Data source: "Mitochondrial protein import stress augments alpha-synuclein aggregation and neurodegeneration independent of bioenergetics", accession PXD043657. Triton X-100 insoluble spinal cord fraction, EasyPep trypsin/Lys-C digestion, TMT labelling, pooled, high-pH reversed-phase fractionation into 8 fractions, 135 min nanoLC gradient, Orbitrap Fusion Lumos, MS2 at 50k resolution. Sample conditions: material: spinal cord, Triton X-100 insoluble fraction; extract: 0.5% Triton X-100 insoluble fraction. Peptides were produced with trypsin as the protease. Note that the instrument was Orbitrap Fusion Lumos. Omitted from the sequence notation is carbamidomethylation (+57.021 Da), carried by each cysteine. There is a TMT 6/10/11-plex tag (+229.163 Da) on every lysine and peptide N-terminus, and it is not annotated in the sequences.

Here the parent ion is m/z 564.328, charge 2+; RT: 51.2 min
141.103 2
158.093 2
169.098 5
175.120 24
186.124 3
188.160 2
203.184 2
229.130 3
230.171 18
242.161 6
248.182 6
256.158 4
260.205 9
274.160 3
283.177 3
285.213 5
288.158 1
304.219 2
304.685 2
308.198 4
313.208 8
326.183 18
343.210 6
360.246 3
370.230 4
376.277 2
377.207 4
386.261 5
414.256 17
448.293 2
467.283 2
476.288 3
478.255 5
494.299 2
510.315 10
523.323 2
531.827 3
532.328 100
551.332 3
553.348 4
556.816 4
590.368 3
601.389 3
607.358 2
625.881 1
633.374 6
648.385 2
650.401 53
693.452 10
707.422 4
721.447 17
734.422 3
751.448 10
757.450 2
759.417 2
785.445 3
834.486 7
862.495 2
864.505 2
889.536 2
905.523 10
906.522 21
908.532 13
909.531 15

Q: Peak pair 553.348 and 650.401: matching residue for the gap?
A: The gap comes to 97.053. The residue that fits is proline (P), residue mass 97.053.

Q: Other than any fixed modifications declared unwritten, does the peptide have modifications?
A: Yes, record oxidation on M1.

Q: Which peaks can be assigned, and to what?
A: y1 175.120, y3 343.210, y5 553.348, y6 650.401, y7 751.448, b1 377.207, b2 478.255, b5 785.445, y1-NH3 158.093, y2-NH3 229.130, y3-NH3 326.183, y6-NH3 633.374, y7-NH3 734.422, b2-CH4SO 414.256, b5-CH4SO 721.447, b7-CH4SO 889.536, a5 757.450, precursor-CH4SO 2+ 532.328, int PPL 308.198, int PPLPA 476.288, intact tag 230.171

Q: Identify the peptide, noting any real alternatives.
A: M[Oxidation]TPPLPAR (prob. 0.99)

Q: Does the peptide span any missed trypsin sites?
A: The peptide contains none.

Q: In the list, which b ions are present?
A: b1, b2 and b5.

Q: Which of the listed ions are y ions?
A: y1, y3, y5, y6 and y7.

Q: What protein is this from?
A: Glial fibrillary acidic protein (Gfap, P03995), residues 39 to 46.